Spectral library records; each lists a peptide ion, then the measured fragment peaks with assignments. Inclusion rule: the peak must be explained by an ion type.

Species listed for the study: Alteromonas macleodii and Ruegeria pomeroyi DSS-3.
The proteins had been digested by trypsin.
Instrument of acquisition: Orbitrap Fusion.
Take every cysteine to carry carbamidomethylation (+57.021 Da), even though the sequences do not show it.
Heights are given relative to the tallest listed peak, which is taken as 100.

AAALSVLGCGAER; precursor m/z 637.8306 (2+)
948.456|100 = y9
649.271|100 = y6
762.356|94 = y7
214.118|74 = b3
175.119|44 = y1
861.424|40 = y8
201.123|18 = internal-LS
173.128|18 = internal-LS-28
1061.540|16 = y10
299.207|14 = a4
592.250|12 = y5
495.292|11 = b6-18
396.222|10 = b5-18
157.134|9 = internal-AL-28
327.202|9 = b4
1132.568|9 = y11
185.128|8 = internal-AL
254.151|8 = internal-ALS-18
272.160|7 = internal-ALS
Estimated confidence: 0.99

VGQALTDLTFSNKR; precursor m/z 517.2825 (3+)
752.405|100 = y6
1081.563|77 = y9
651.356|75 = y5
157.133|71 = internal-AL-28
186.087|60 = internal-GQ
980.515|56 = y8
257.124|56 = internal-GQA
504.288|53 = y4
865.487|51 = y7
175.119|50 = y1
541.286|44 = y9^2
185.128|40 = internal-AL
633.348|27 = y11^2
157.097|26 = b2
201.123|23 = internal-DL-28
285.156|23 = b3
433.247|22 = y7^2
597.827|22 = y10^2
330.165|22 = internal-LTD
1194.646|19 = y10
215.139|19 = internal-LT
490.761|18 = y8^2
1265.682|17 = y11
725.889|16 = y13^2
217.082|16 = internal-TD
624.337|15 = y11-18^2
376.705|14 = y6^2
312.154|13 = internal-LTD-18
229.117|13 = internal-DL
417.257|13 = y3
688.864|13 = y12-17^2
187.144|13 = internal-LT-28
200.102|11 = internal-QA
326.182|11 = y5^2
197.128|10 = internal-LT-18
Estimated confidence: 0.99